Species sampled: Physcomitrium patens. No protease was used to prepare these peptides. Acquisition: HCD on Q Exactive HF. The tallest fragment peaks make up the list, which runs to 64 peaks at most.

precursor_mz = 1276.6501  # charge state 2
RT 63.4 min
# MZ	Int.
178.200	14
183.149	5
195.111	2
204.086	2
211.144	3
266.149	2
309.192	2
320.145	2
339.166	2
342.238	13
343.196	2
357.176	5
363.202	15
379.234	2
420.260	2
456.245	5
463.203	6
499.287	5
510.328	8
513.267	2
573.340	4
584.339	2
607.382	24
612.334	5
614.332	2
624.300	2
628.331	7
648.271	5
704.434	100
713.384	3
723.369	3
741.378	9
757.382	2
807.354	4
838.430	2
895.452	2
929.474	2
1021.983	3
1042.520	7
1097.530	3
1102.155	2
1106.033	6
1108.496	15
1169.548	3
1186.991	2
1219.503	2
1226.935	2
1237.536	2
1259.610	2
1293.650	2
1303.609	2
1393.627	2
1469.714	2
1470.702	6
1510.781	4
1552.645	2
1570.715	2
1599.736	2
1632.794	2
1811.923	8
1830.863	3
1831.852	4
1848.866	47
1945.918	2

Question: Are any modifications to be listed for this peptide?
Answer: Yes. Reportable: acetylation on the N-terminus.

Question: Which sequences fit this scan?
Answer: (ac)-AKDVGVEPGFPSKDYTDPPPAPLI
Posterior probability: 99%

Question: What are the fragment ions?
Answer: 183.149 internal PL-CO; 195.111 internal PP; 211.144 internal PL; 266.149 internal PPA; 339.166 b3-H2O; 342.238 y3; 343.196 internal KDV; 357.176 b3; 363.202 internal PPPA; 379.234 internal PAPL; 456.245 b4; 510.328 y5; 513.267 b5; 573.340 internal PPPAPL; 584.339 a6; 607.382 y6; 612.334 b6; 614.332 internal PGFPSK; 704.434 y7; 713.384 a7; 723.369 b7-H2O; 741.378 b7; 838.430 b8; 895.452 b9; 1021.983 b19 2+; 1042.520 b10; 1097.530 b21-NH3 2+; 1106.033 b21 2+; 1469.714 b14; 1510.781 y14; 1632.794 b15; 1811.923 y17; 1830.863 b17-H2O; 1831.852 b17-NH3; 1848.866 b17; 1945.918 b18

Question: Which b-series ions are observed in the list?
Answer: b3, b4, b5, b6, b7, b8, b9, b10, b14, b15, b17, b18, b19 and b21.

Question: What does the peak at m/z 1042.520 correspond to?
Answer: That peak, m/z 1042.520, is b10: the first 10 residues (AKDVGVEPGF), charge 1+.